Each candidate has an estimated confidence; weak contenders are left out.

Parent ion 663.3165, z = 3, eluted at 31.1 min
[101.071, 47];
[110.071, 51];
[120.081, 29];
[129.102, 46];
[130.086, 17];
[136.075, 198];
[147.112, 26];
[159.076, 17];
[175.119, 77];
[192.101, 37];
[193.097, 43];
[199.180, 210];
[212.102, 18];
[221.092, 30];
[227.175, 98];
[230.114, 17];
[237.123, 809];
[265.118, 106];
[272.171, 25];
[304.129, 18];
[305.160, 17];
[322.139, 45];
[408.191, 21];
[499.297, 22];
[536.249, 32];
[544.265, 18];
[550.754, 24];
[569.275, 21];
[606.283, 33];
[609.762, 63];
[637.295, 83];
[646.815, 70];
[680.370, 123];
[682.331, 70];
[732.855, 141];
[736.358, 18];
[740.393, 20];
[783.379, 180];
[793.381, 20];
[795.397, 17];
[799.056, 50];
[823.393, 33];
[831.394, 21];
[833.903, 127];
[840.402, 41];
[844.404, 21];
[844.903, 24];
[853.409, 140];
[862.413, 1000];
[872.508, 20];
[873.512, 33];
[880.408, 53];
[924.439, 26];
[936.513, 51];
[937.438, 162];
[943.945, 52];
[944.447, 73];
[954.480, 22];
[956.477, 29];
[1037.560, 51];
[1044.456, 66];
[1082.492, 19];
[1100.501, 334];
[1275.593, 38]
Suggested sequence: TYGTTTAPRDEDGSTLFR
Estimated confidence: 0.99
Lower-ranked matches: none in contention
Mods: none; Precursor error: -0.3 ppm; Share of listed intensity explained: 63%; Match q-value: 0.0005; Organism: Homo sapiens; Measured neutral mass: 1986.928 Da
Annotation: 175.119 y1; 680.370 y6; 795.397 y7; 924.439 y8; 646.815 y11(2+); 682.331 y12(2+); 732.855 y13(2+); 783.379 y14(2+); 833.903 y15(2+); 862.413 y16(2+); 943.945 y17(2+); 265.118 b2; 322.139 b3; 305.160 y2-17; 1275.593 y11-17; 853.409 y16-18(2+); 304.129 b3-18; 237.123 a2; 159.076 internal GT; 193.097 internal YG-28; 221.092 internal YG; 120.081 F immonium; 136.075 Y immonium; 944.447 y17(2+)+i
Looks chimeric with: IIYGGSVTGATC(cam)K/2 at m/z 663.84, with 147.112 y1; 227.175 b2; 408.191 y3; 536.249 y5; 637.295 y6; 823.393 y8; 937.438 y10; 1100.501 y11

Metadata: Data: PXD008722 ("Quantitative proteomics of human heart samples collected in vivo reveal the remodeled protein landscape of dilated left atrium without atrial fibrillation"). organism=Homo sapiens. Experimental condition: material: right atrium biopsy; clinical group: mitral valve regurgitation; fraction: 2. For digestion, trypsin was used. Fragmentation was carried out by HCD, with Q Exactive as the instrument.